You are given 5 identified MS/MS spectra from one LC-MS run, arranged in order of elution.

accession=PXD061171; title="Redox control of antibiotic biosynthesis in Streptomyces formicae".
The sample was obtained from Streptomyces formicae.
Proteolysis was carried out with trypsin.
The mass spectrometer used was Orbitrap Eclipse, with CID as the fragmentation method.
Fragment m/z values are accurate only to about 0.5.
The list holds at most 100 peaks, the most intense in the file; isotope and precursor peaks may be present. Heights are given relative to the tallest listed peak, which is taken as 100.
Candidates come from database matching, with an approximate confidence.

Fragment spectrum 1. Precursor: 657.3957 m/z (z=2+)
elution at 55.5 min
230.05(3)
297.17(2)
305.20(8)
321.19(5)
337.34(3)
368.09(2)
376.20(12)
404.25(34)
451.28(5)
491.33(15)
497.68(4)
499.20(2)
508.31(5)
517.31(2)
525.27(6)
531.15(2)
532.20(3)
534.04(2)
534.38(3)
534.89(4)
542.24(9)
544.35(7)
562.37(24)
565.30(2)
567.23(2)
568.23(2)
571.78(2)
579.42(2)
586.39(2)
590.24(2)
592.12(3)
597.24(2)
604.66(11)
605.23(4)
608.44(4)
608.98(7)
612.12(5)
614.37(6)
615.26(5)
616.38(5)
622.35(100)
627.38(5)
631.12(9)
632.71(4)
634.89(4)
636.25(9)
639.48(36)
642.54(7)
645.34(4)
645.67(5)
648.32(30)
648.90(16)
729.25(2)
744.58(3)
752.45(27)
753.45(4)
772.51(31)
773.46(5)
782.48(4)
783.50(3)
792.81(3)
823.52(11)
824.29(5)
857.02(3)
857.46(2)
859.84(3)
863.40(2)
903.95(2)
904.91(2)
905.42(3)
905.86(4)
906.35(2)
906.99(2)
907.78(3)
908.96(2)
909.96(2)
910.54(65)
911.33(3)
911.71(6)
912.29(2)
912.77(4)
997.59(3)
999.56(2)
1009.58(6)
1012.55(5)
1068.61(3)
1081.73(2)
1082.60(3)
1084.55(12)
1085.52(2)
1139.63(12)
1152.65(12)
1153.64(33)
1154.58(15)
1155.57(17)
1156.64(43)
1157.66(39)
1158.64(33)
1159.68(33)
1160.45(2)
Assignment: [TMTpro]-VSAPLPQAAR
Confidence: 0.98
Identified fragments: 542.24 = y(5), 752.45 = y(7), 823.52 = y(8), 910.54 = y(9), 404.25 = b(1), 491.33 = b(2), 562.37 = b(3), 772.51 = b(5), 997.59 = b(7), 1068.61 = b(8), 1139.63 = b(9), 525.27 = y(5)-NH3, 544.35 = b(3)-H2O, 376.20 = a(1), 534.38 = a(3), 648.32 = precursor-H2O(2+), 753.45 = y(7) M+1, 773.46 = b(5) M+1

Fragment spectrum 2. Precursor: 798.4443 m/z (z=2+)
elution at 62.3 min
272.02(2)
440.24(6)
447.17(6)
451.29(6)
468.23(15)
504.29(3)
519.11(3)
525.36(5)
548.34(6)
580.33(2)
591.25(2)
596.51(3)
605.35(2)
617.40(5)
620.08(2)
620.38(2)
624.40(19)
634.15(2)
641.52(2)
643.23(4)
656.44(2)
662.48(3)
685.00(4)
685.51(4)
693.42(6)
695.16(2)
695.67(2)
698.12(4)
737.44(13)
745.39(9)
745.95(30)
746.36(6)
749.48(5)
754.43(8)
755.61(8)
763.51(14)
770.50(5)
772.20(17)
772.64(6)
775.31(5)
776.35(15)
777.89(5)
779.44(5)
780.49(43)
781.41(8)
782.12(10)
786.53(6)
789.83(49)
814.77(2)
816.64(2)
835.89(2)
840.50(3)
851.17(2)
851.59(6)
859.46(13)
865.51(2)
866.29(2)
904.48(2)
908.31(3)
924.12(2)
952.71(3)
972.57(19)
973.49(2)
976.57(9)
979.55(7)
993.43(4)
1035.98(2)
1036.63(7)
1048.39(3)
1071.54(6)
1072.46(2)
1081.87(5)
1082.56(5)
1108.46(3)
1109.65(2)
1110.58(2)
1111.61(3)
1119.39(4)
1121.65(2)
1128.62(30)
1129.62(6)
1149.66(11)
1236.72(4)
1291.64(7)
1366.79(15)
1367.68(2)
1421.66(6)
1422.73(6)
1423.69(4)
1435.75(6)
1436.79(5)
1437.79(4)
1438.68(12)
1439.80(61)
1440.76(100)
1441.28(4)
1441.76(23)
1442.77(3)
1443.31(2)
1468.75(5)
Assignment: [TMTpro]-YGVLNQGISANR
Confidence: 0.99
Identified fragments: 447.17 = y(4), 617.40 = y(6), 745.39 = y(7), 859.46 = y(8), 972.57 = y(9), 1071.54 = y(10), 1128.62 = y(11), 468.23 = b(1), 525.36 = b(2), 624.40 = b(3), 737.44 = b(4), 851.59 = b(5), 979.55 = b(6), 1036.63 = b(7), 1149.66 = b(8), 1236.72 = b(9), 1111.61 = y(11)-NH3, 440.24 = a(1), 1121.65 = a(8), 789.83 = precursor-H2O(2+), 973.49 = y(9) M+1, 1072.46 = y(10) M+1, 1129.62 = y(11) M+1

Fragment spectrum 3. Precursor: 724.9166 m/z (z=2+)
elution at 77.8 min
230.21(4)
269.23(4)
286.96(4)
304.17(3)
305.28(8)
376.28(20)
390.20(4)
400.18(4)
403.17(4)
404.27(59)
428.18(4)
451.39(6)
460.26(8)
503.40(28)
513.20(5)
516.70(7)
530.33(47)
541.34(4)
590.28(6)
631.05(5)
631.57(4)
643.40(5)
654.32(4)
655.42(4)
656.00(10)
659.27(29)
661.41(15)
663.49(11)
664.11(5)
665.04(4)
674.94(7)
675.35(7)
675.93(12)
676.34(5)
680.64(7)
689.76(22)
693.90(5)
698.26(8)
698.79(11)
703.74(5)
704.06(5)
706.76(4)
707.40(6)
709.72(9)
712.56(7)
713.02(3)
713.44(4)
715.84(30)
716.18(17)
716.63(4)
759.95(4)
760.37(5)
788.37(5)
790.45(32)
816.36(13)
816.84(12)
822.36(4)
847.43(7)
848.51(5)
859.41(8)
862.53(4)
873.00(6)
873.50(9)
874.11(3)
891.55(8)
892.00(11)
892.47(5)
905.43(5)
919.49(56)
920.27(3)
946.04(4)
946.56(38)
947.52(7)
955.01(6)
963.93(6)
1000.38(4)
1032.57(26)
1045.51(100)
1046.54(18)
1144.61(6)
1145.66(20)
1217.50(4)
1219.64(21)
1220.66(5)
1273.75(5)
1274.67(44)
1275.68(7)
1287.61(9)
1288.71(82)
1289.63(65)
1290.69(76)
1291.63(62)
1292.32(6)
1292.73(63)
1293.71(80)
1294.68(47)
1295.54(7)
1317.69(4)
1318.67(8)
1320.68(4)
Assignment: [TMTpro]-VVSAEELLER
Confidence: 0.99
Identified fragments: 304.17 = y(2), 530.33 = y(4), 659.27 = y(5), 788.37 = y(6), 859.41 = y(7), 946.56 = y(8), 1045.51 = y(9), 404.27 = b(1), 503.40 = b(2), 590.28 = b(3), 661.41 = b(4), 790.45 = b(5), 919.49 = b(6), 1032.57 = b(7), 1145.66 = b(8), 1274.67 = b(9), 400.18 = y(3)-NH3, 643.40 = b(4)-H2O, 376.28 = a(1), 715.84 = precursor-H2O(2+), 947.52 = y(8) M+1, 1046.54 = y(9) M+1, 1275.68 = b(9) M+1

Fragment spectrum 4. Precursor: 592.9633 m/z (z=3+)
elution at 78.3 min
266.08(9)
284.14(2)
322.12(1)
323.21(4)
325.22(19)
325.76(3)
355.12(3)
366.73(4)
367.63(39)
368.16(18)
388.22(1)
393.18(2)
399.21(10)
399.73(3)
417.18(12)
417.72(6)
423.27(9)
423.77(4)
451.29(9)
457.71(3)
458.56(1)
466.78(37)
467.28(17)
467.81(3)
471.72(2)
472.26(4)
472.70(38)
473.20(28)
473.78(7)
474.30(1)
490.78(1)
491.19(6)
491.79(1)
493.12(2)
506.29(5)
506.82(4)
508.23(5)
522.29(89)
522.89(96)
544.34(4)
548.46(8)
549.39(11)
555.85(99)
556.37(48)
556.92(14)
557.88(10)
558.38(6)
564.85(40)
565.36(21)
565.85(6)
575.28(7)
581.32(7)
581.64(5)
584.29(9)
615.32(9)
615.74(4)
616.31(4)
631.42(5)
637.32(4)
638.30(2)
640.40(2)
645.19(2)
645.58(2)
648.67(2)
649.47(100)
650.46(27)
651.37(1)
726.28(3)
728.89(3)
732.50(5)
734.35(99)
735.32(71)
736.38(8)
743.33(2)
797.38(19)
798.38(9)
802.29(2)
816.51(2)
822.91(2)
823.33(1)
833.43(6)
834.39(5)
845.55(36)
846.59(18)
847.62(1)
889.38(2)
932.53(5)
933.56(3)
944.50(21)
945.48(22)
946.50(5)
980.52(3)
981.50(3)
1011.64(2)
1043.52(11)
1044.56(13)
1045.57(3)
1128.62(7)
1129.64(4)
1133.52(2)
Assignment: [TMTpro]-EEYAFVPDEAFR
Confidence: 0.99
Identified fragments: 522.29 = y(4), 637.32 = y(5), 734.35 = y(6), 367.63 = y(6)(2+), 833.43 = y(7), 417.18 = y(7)(2+), 980.52 = y(8), 726.28 = b(3), 797.38 = b(4), 399.21 = b(4)(2+), 944.50 = b(5), 1043.52 = b(6), 638.30 = y(5) M+1, 798.38 = b(4) M+1

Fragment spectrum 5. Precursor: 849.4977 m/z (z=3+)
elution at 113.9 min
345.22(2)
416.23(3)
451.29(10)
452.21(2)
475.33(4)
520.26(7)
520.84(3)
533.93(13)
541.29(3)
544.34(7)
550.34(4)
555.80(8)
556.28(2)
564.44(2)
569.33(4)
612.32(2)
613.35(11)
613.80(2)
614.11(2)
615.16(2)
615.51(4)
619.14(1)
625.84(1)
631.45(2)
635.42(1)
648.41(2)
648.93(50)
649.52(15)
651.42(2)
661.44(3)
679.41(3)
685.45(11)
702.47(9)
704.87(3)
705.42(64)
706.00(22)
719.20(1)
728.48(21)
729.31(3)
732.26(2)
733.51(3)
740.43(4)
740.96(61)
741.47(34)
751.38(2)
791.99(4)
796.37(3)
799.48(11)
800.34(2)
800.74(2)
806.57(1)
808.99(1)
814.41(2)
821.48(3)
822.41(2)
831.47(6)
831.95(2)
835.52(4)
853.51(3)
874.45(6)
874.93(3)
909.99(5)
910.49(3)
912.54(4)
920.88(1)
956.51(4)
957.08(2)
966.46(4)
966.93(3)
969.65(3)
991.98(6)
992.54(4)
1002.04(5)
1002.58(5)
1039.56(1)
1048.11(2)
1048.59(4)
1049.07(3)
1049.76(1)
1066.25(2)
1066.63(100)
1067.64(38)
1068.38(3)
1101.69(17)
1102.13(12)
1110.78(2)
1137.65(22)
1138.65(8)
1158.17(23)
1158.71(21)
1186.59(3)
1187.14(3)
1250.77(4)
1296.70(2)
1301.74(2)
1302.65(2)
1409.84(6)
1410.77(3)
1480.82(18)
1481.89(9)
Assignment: [TMTpro]-GIPLPAWADALAPGIALAQAIGR
Confidence: 0.99
Identified fragments: 416.23 = y(4), 728.48 = y(7), 799.48 = y(8), 912.54 = y(9), 969.65 = y(10), 1066.63 = y(11), 533.93 = y(11)(2+), 1137.65 = y(12), 569.33 = y(12)(2+), 1250.77 = y(13), 661.44 = y(14)(2+), 475.33 = b(2), 685.45 = b(4), 853.51 = b(6), 613.35 = b(9)(2+), 1296.70 = b(10), 648.93 = b(10)(2+), 1409.84 = b(11), 705.42 = b(11)(2+), 1480.82 = b(12), 740.96 = b(12)(2+), 909.99 = b(16)(2+), 1002.04 = b(18)(2+), 1066.25 = b(19)(2+), 1101.69 = b(20)(2+), 1158.17 = b(21)(2+), 835.52 = b(6)-H2O, 729.31 = y(7) M+1, 800.34 = y(8) M+1, 1067.64 = y(11) M+1, 1138.65 = y(12) M+1, 1410.77 = b(11) M+1, 1481.89 = b(12) M+1